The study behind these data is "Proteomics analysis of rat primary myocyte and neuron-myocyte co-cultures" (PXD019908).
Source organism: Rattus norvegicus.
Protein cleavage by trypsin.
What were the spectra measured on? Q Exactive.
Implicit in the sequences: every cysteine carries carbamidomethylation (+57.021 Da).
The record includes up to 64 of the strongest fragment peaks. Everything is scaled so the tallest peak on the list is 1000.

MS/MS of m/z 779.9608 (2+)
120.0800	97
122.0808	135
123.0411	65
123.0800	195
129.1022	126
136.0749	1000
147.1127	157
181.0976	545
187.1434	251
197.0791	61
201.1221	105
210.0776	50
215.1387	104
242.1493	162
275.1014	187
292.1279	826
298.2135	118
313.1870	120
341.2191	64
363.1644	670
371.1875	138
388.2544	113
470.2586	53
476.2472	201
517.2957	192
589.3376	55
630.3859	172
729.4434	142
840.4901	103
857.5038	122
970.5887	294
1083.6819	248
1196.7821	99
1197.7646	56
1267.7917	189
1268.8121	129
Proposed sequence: YQALLLQVLEQIK
Est. probability: 99%
Runners-up: n/a
Matched intensity: 72%
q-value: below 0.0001
Source protein: Spectrin repeat containing nuclear envelope protein 1 (Syne1, A0ABK0LEP2)
Residues: 3674-3686
Observed mass: 1557.907 Da
Order not fixed by the main ion series: Y1-Q2, Q11-I12
Ions assigned: 147.1127 is y1 | 388.2544 is y3 | 517.2957 is y4 | 630.3859 is y5 | 729.4434 is y6 | 857.5038 is y7 | 970.5887 is y8 | 1083.6819 is y9 | 1267.7917 is y11 | 292.1279 is b2 | 363.1644 is b3 | 476.2472 is b4 | 589.3376 is b5 | 129.1022 is y1-H2O | 840.4901 is y7-NH3 | 275.1014 is b2-NH3 | 242.1493 is int LQ | 298.2135 is int ALL | 313.1870 is int QAL | 341.2191 is int LQV | 470.2586 is int QVLE | 136.0749 is imm(Y)